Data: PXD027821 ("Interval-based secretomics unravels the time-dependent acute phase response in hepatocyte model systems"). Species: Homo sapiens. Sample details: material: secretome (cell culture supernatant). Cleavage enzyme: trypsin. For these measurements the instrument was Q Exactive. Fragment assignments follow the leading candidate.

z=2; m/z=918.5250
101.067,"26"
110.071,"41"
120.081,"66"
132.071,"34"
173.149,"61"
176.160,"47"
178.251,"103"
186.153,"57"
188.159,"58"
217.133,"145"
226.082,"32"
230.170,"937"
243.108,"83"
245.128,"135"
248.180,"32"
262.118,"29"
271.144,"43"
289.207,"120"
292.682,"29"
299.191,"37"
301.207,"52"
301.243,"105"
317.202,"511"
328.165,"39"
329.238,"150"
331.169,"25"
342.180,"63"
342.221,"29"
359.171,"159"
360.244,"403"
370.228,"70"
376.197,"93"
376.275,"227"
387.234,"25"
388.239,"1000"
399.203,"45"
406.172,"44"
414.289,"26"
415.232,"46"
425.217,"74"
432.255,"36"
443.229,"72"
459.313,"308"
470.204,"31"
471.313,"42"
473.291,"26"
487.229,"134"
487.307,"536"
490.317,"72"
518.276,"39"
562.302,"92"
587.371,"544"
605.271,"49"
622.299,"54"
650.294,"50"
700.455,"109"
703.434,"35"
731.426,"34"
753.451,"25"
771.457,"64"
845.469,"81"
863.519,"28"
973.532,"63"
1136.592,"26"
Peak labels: 376.275 (y1) | 490.317 (y2) | 587.371 (y3) | 700.455 (y4) | 863.519 (y5) | 317.202 (b1) | 388.239 (b2) | 487.307 (b3) | 731.426 (b5) | 845.469 (b6) | 973.532 (b7) | 1136.592 (b8) | 473.291 (y2-NH3) | 370.228 (b2-H2O) | 289.207 (a1) | 360.244 (a2) | 459.313 (a3) | 703.434 (a5) | 217.133 (internal-PF-CO) | 243.108 (internal-NQ) | 245.128 (internal-PF) | 262.118 (internal-FN) | 359.171 (internal-PFN) | 406.172 (internal-NQY) | 415.232 (internal-AVPF) | 487.229 (internal-PFNQ) | 650.294 (internal-PFNQY) | 120.081 (imm(F)) | 230.170 (whole tag)
Candidates:
#1 [+229.1629]-SAVPFNQYLPNK[+229.1629]: 99%
Modified residues: a TMT 6/10/11-plex tag on the N-terminus and a TMT 6/10/11-plex tag on K12
Calculated monoisotopic mass: 1835.0347 Da
Share of listed intensity explained: 77%
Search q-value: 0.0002
Protein's organism: Homo sapiens
Neutral mass: 1835.035 Da
Residues the ladder does not order: P4-F5